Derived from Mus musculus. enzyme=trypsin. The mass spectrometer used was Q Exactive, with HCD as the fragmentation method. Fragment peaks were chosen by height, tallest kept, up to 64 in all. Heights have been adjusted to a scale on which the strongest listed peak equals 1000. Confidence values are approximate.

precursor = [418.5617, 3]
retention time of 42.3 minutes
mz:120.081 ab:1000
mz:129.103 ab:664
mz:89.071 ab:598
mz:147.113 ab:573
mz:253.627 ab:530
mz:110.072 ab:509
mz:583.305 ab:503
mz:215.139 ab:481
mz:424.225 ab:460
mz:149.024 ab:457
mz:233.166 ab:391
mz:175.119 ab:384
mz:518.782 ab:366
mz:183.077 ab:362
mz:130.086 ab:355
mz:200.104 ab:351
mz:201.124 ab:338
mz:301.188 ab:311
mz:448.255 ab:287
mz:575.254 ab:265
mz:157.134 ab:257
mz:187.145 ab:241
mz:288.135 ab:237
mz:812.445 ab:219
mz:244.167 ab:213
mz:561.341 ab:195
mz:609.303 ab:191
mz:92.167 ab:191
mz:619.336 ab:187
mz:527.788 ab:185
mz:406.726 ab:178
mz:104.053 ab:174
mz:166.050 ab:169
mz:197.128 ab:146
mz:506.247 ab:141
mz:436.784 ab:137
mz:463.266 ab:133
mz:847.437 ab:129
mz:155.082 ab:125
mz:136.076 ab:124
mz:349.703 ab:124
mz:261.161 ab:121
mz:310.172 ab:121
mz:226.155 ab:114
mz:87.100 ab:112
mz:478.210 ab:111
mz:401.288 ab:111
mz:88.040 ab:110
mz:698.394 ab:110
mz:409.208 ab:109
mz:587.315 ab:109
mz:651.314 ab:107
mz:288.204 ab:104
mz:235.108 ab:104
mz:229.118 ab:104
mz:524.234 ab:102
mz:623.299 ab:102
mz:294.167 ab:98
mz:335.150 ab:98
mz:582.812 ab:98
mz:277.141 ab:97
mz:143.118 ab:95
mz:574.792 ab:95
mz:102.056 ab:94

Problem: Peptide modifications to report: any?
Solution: Nope.

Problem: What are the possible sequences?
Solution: AQEINHLFGPK
Posterior probability: 99%

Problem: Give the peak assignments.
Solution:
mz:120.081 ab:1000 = Imm-F
mz:129.103 ab:664 = y1-H2O
mz:89.071 ab:598 = none
mz:147.113 ab:573 = y1
mz:253.627 ab:530 = none
mz:110.072 ab:509 = Imm-H
mz:583.305 ab:503 = y10-NH3^2
mz:215.139 ab:481 = none
mz:424.225 ab:460 = b4-H2O
mz:149.024 ab:457 = none
mz:233.166 ab:391 = int(LF-CO)
mz:175.119 ab:384 = none
mz:518.782 ab:366 = y9-H2O^2
mz:183.077 ab:362 = b2-NH3
mz:130.086 ab:355 = y1-NH3
mz:200.104 ab:351 = b2
mz:201.124 ab:338 = none
mz:301.188 ab:311 = y3
mz:448.255 ab:287 = y4
mz:575.254 ab:265 = none
mz:157.134 ab:257 = none
mz:187.145 ab:241 = none
mz:288.135 ab:237 = none
mz:812.445 ab:219 = y7
mz:244.167 ab:213 = y2
mz:561.341 ab:195 = y5
mz:609.303 ab:191 = none
mz:92.167 ab:191 = none
mz:619.336 ab:187 = none
mz:527.788 ab:185 = y9^2
mz:406.726 ab:178 = y7^2
mz:104.053 ab:174 = none
mz:166.050 ab:169 = none
mz:197.128 ab:146 = none
mz:506.247 ab:141 = none
mz:436.784 ab:137 = none
mz:463.266 ab:133 = y8^2
mz:847.437 ab:129 = none
mz:155.082 ab:125 = int(GP)
mz:136.076 ab:124 = none
mz:349.703 ab:124 = y6^2
mz:261.161 ab:121 = int(LF)
mz:310.172 ab:121 = none
mz:226.155 ab:114 = y2-H2O
mz:87.100 ab:112 = none
mz:478.210 ab:111 = none
mz:401.288 ab:111 = none
mz:88.040 ab:110 = none
mz:698.394 ab:110 = y6
mz:409.208 ab:109 = none
mz:587.315 ab:109 = none
mz:651.314 ab:107 = none
mz:288.204 ab:104 = none
mz:235.108 ab:104 = none
mz:229.118 ab:104 = none
mz:524.234 ab:102 = none
mz:623.299 ab:102 = none
mz:294.167 ab:98 = none
mz:335.150 ab:98 = none
mz:582.812 ab:98 = y10-H2O^2
mz:277.141 ab:97 = none
mz:143.118 ab:95 = none
mz:574.792 ab:95 = none
mz:102.056 ab:94 = Imm-E
Another precursor seems to contribute: HRPDLIDFDK (3+), giving 294.167 is b2, 409.208 is y3, 506.247 is b4, 524.234 is y4, 619.336 is b5